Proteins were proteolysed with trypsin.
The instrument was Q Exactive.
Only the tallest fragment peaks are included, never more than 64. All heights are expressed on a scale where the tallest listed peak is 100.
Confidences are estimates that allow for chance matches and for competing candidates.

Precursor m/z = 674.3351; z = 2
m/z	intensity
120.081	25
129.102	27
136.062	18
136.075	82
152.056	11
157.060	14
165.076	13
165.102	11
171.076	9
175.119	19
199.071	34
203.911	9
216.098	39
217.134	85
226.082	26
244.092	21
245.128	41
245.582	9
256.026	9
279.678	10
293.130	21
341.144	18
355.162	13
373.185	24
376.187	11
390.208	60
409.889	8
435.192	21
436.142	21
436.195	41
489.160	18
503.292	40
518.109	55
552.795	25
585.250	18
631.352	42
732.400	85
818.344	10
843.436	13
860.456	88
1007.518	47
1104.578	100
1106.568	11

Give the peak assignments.
120.081 (imm(F)), 175.119 (y1), 216.098 (a2), 217.134 (PF-CO internal), 226.082 (b2-H2O), 244.092 (b2), 245.128 (PF internal), 341.144 (b3), 373.185 (y4-NH3), 390.208 (y4), 503.292 (y5), 552.795 (y10 2+), 631.352 (y6), 732.400 (y7), 843.436 (y8-NH3), 860.456 (y8), 1007.518 (y9), 1104.578 (y10)

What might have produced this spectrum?
NEPFQTQIGTGR
Chance of being right: 99%

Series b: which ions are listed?
b2 and b3.

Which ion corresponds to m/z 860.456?
At m/z 860.456 the ion is y8, which denotes the last 8 residues (QTQIGTGR), charge 1+.

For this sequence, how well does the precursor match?
Referenced to the computed m/z of 674.3362, the error is -1.7 ppm.